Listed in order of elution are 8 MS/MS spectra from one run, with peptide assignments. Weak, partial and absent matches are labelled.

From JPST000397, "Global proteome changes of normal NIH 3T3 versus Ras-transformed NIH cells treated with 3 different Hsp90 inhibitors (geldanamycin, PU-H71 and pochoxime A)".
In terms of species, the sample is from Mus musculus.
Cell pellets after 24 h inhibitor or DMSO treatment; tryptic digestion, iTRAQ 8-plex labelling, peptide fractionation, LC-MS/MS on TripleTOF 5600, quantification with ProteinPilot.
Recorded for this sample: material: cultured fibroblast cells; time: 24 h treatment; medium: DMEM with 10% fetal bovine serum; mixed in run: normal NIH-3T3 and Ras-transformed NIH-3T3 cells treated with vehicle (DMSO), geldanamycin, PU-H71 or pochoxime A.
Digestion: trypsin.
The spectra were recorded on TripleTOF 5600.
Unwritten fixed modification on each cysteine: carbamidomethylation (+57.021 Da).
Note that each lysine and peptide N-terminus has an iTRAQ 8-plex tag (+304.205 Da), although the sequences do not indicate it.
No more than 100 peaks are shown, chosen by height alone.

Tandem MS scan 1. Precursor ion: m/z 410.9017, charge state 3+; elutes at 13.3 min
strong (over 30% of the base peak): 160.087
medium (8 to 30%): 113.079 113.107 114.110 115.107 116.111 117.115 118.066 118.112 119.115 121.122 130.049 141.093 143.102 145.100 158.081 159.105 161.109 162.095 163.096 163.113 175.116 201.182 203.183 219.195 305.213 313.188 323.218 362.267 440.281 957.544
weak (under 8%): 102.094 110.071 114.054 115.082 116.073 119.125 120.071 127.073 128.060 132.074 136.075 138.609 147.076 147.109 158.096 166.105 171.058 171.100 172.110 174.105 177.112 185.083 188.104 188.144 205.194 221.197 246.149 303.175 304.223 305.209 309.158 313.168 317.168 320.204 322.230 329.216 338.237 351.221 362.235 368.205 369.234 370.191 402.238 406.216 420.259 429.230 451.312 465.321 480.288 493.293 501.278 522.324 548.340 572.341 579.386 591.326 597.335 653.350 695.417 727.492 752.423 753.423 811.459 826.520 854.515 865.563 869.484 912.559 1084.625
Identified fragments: none
Top candidate: no reliable match

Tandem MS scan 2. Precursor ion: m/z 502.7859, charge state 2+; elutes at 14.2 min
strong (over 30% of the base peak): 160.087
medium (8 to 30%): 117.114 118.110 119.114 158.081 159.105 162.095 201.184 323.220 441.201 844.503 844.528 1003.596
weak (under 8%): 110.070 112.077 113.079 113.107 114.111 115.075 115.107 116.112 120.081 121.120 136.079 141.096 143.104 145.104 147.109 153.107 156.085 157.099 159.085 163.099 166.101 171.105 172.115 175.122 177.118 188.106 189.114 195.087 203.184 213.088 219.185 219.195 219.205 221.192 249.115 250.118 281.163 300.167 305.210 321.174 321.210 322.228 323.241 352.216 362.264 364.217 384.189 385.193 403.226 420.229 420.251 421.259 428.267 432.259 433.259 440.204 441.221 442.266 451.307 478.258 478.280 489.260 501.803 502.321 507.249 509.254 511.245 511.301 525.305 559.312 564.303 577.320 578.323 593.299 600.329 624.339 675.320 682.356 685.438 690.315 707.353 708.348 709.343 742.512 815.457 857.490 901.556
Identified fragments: none
Top candidate: no peptide assigned

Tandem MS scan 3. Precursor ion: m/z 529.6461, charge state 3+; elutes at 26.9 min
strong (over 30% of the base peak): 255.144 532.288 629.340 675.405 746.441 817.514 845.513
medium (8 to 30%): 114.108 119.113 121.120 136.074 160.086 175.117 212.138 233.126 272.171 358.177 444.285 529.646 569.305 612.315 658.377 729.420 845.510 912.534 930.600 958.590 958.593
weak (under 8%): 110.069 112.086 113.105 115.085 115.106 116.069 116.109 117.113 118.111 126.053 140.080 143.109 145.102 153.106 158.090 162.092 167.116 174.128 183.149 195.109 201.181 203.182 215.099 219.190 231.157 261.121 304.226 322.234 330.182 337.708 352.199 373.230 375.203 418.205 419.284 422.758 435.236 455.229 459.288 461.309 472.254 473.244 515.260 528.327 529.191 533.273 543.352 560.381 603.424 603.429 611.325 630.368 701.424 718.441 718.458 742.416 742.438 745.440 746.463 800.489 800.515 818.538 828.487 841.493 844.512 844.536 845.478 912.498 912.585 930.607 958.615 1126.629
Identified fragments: none
Top candidate: no peptide assigned

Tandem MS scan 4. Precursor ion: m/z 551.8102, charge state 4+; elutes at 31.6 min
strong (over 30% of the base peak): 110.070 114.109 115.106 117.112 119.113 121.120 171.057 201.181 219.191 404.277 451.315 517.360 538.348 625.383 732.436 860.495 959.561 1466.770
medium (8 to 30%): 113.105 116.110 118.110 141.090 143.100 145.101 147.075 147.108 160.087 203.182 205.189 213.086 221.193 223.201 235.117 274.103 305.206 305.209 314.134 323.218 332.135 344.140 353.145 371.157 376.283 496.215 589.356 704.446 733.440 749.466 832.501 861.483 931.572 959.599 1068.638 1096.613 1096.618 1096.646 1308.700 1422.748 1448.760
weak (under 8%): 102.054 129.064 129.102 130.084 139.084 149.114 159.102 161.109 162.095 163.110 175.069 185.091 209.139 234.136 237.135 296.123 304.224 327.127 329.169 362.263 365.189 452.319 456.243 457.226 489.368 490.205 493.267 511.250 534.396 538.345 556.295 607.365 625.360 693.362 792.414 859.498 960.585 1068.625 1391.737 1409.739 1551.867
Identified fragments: none
Top candidate: unidentified

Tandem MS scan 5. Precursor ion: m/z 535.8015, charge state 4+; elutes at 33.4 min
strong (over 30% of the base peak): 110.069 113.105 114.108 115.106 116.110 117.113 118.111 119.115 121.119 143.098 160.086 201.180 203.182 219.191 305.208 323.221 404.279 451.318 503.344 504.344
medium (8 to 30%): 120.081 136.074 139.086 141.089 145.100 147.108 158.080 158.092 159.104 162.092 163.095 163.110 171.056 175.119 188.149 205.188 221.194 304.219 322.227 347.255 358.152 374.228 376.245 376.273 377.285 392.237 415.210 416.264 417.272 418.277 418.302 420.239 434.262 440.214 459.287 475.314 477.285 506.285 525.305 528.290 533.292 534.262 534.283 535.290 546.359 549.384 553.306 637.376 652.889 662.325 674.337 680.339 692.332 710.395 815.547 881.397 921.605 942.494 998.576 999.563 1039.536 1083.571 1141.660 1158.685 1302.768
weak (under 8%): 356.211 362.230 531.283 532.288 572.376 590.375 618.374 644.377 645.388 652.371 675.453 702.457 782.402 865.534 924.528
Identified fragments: immonium H (110.069), reporter (113.105), reporter (114.108), reporter (115.106), reporter (116.110), reporter (117.113), reporter (118.111), reporter (119.115), reporter (121.119), b5 2+ (415.210), y5 2+ (420.239), y1 (451.318), y2-H2O (504.344), a2 (506.285), b7 2+ (528.290), y3 (637.376), b4-H2O (674.337), b6 (942.494)
Top candidate: NDASHLLVFTTDAK (0.60)

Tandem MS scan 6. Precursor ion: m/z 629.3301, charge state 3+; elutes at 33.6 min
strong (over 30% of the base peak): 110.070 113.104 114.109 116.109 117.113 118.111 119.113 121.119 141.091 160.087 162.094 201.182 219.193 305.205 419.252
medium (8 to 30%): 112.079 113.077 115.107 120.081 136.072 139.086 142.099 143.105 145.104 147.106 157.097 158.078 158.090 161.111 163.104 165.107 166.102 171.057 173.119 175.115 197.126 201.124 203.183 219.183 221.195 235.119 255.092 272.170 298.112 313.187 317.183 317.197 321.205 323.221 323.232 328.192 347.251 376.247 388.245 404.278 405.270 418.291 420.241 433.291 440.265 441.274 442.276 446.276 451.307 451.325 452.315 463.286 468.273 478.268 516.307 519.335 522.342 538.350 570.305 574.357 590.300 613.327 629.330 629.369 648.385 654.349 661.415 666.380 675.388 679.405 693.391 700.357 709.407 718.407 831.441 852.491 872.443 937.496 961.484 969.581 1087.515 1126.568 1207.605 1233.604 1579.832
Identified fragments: immonium H (110.070), reporter (113.104), reporter (114.109), reporter (115.107), reporter (116.109), reporter (117.113), reporter (118.111), reporter (119.113), reporter (121.119), y1-NH3 (158.090), y3 2+ (173.119), y3-NH3 (328.192), b1 (419.252), y4 (446.276), b2 (516.307), p 3+ (629.330), y7 (831.441), b7 (1126.568), y10 (1233.604)
Top candidate: NPHSWEAWQTLGR (0.35)

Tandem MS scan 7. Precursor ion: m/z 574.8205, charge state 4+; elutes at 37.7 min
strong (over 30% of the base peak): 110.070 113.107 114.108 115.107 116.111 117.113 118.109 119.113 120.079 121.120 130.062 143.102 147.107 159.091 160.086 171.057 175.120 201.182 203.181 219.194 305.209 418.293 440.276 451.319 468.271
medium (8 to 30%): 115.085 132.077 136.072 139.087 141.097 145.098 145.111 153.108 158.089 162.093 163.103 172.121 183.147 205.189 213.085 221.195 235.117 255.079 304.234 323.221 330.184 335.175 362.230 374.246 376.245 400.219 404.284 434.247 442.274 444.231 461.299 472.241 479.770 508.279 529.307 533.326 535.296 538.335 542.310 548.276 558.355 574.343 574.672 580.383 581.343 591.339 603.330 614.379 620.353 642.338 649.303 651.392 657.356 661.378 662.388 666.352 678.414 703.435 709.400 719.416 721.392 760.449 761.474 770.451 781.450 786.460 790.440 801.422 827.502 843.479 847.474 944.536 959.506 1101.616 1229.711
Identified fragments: none
Top candidate: no reliable match

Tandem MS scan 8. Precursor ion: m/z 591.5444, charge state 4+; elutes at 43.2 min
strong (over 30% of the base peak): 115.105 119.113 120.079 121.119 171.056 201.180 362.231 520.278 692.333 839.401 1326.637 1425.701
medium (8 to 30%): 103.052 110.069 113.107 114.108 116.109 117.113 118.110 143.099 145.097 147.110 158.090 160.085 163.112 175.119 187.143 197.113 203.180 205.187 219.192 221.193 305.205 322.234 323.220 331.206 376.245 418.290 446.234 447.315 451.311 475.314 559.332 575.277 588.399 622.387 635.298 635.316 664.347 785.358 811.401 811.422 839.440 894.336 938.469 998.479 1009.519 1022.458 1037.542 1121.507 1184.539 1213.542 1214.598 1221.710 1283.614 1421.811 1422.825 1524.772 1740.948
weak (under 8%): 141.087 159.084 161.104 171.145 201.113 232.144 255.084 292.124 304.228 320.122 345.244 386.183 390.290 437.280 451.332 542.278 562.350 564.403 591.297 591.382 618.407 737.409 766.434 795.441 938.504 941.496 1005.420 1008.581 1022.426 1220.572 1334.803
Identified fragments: none
Top candidate: not identified